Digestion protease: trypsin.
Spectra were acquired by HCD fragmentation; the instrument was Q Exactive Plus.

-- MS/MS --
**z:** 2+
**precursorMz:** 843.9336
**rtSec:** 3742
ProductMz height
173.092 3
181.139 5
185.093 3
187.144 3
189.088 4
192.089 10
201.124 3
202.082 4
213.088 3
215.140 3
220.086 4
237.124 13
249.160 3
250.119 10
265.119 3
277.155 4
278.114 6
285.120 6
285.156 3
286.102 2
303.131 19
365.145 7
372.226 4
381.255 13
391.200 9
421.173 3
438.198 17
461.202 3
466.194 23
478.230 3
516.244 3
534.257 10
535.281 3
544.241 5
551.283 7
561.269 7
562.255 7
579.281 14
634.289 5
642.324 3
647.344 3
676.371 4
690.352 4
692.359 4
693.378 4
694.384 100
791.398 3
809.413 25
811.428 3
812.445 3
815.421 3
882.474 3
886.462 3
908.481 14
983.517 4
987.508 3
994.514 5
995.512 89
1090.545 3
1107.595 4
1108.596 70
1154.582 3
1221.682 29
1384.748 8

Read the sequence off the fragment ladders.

The precursor's neutral mass is 1685.853 Da, given m/z 843.9336 and charge 2+.

The y series goes from the C-terminus, and its starting value is water plus a proton (19.018):
y1 181.139: +162.121 = R(+6.02)
y3 381.255: +200.116 = perhaps L/I + S, or T + V (order unknown)
y(n) 694.384: +313.129 = a gap that this step does not resolve
y(n) 809.413: +115.029 = D
y(n) 908.481: +99.068 = V
y(n) 995.512: +87.031 = S
y(n) 1108.596: +113.084 = L/I
y(n) 1221.682: +113.086 = L/I
y(n) 1384.748: +163.066 = Y
Remainder from the last y ion to MH+: 302.11 = a gap that this step does not resolve

In the b series, reading runs from the N-terminus and begins at a proton (1.007):
b2 189.088: +188.081 = perhaps G + M, or S + T (order unknown)
b3 303.131: +114.043 = N
b4 466.194: +163.063 = Y
b5 579.281: +113.087 = L/I
b6 692.359: +113.078 = L/I
b(n) 1090.545: +398.186 = a gap that this step does not resolve

Between the cleavages of b 1090.545 and y 694.384, by the precursor mass: 97.06 = P
Between the cleavages of b 1090.545 and y 381.255, by the precursor mass: 216.07 = perhaps D + T, or E + S (order unknown)

Reading, N- to C-terminus: <188.081>NYLLSVDP<216.07><200.116>R(+6) (unresolved stretches are given as masses). L = Leu or Ile.

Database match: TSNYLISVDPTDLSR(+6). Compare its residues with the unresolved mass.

The gap of 188.081 is TS, calculated 188.080.
The gap of 216.07 is TD, calculated 216.075.
The gap of 200.116 is LS, calculated 200.116.
Peptide mass: 1685.857 Da (calculated).

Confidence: 0.99
Ion assignments:
181.139 → y1 +R(+6)
381.255 → y3 +LS
694.384 → y6 +PTD
809.413 → y7 +D
908.481 → y8 +V
995.512 → y9 +S
1108.596 → y10 +I
1221.682 → y11 +L
1384.748 → y12 +Y
189.088 → b2 +TS
303.131 → b3 +N
466.194 → b4 +Y
579.281 → b5 +L
692.359 → b6 +I
1090.545 → b10
676.371 → y6-H2O
791.398 → y7-H2O
285.120 → b3-H2O
286.102 → b3-NH3
561.269 → b5-H2O
562.255 → b5-NH3
438.198 → a4
551.283 → a5
185.093 → int DP-CO
201.124 → int IS
202.082 → int SN
213.088 → int DP
249.160 → int YL-CO
250.119 → int NY-CO
277.155 → int YL
278.114 → int NY
365.145 → int SNY
391.200 → int NYL
478.230 → int SNYL